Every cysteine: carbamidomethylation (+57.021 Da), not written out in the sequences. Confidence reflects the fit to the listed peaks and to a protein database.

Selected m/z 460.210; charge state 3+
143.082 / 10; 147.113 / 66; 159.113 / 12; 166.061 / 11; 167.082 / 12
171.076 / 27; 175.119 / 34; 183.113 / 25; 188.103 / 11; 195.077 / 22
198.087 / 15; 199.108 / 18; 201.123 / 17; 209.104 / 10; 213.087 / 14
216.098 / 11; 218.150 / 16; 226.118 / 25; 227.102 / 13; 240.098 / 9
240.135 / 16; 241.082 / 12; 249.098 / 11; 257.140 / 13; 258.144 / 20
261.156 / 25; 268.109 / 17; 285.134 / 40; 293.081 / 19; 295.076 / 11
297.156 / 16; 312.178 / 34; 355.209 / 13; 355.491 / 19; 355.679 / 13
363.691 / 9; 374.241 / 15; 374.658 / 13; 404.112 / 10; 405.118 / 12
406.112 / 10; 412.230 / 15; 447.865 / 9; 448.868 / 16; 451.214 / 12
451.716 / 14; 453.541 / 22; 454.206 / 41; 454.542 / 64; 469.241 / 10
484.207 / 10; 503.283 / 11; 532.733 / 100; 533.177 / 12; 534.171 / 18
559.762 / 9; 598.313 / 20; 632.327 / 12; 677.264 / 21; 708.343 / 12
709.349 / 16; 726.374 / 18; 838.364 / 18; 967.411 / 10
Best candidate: QSVPECEHHQK
Match confidence: firm, 99%
Modifications: only the fixed ones | Formula: C56H87N19O20S | Calculated mass: 1377.6095 Da | Bonds covered: 5 of 10 | Protein match: Serine-protein kinase ATM (ATM, Q13315) | Residues: 628-638 | Organism: Homo sapiens | Observed mass: 1377.608 Da | Peptide ends: one end was not made by the enzyme | Order not shown by the fragments: Q1-S2, P4-E5, C6-H8, H9-Q10
Fragment annotation:
m/z 147.113: y1
m/z 412.230: y3
m/z 838.364: y6
m/z 532.733: y8(2+)
m/z 355.491: y8(3+)
m/z 216.098: b2
m/z 258.144: y2-NH3
m/z 198.087: b2-H2O
m/z 297.156: b3-H2O
m/z 188.103: a2
m/z 454.206: precursor-H2O(3+)
m/z 454.542: precursor-H2O(3+) iso1

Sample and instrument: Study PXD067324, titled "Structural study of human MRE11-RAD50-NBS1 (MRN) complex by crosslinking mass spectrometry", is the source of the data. Species of origin: Homo sapiens. Sample details: material: purified recombinant MRN complex with ATM and DNA; strain: Expi293F (expression host); treatment: BS3 crosslinking with 80 bp dsDNA, ATP and ATM; extract: in-gel trypsin digest. The proteins had been digested by trypsin. The data come from Orbitrap Exploris 480. The peak lists were processed by MaxQuant, which moves fragments of known charge to their 1+ m/z.